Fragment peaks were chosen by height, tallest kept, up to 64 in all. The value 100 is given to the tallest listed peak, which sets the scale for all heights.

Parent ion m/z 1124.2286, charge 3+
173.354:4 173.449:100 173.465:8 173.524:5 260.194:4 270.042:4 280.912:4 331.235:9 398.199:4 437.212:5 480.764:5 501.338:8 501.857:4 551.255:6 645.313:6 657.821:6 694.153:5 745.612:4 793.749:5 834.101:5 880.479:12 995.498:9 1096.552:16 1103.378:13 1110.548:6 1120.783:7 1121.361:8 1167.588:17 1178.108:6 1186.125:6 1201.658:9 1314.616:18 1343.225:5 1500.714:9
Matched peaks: y2 260.194, y3 331.235, y5 501.338, y8 880.479, y9 995.498, y10 1096.552, y11 1167.588, y12 1314.616, y12++ 657.821, y14 1500.714
Sequence: GLTSASGVDVLVHSLEAYASVM[+15.9949]ATDYTDGLALK
Match probability: 90%
Next best: -
Molecular formula: C147H236N36O52S
Monoisotopic mass: 3369.6650 Da
Intensity explained: 31%
Cleavages seen: 9 of 32
Protein's organism: Enterocloster citroniae
Precursor neutral mass: 3369.664 Da

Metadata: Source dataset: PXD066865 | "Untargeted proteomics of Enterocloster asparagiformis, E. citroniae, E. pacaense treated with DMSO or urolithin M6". Sample details: material: cell lysate; treatment: vehicle (DMSO); time: 4 h. Digestion protease: trypsin. The instrument was Orbitrap Fusion.